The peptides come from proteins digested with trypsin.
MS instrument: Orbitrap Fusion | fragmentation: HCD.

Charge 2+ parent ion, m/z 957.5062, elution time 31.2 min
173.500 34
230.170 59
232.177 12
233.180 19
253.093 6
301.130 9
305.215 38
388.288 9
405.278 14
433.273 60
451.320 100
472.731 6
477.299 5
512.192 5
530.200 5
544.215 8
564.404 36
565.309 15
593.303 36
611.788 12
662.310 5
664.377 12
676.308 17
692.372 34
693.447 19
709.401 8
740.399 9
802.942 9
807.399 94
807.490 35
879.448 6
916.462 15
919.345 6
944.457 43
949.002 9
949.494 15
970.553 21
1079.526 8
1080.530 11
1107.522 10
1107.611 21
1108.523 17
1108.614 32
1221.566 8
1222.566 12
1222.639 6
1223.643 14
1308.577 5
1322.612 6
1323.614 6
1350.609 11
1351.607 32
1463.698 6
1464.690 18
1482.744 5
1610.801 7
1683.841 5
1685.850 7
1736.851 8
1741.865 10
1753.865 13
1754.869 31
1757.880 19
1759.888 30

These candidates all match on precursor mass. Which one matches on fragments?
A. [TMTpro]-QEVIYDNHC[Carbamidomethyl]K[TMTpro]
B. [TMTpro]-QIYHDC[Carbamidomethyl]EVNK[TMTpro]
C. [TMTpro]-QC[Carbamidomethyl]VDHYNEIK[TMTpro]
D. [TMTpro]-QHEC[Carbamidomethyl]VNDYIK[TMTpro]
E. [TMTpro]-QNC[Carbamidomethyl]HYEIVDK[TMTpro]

C. Totals of matched b and y ions: 3 for A, 3 for B, 17 for C, 5 for D and 3 for E.

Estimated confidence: almost certain
Ion assignments:
253.093 internal-DH
301.130 internal-HY
305.215 intact tag
405.278 a1
433.273 b1
451.320 y1
472.731 b5^2
512.192 internal-C[Carbamidomethyl]VDH
530.200 internal-DHYN
544.215 internal-HYNE
564.404 y2
565.309 a2
593.303 b2
664.377 a3
692.372 b3
693.447 y3
807.399 b4
807.490 y4
916.462 a5
944.457 b5
970.553 y5
1079.526 a6
1107.522 b6
1107.611 y6
1221.566 b7
1222.566 b7 13C
1222.639 y7
1322.612 a8
1323.614 a8 13C
1350.609 b8
1463.698 b9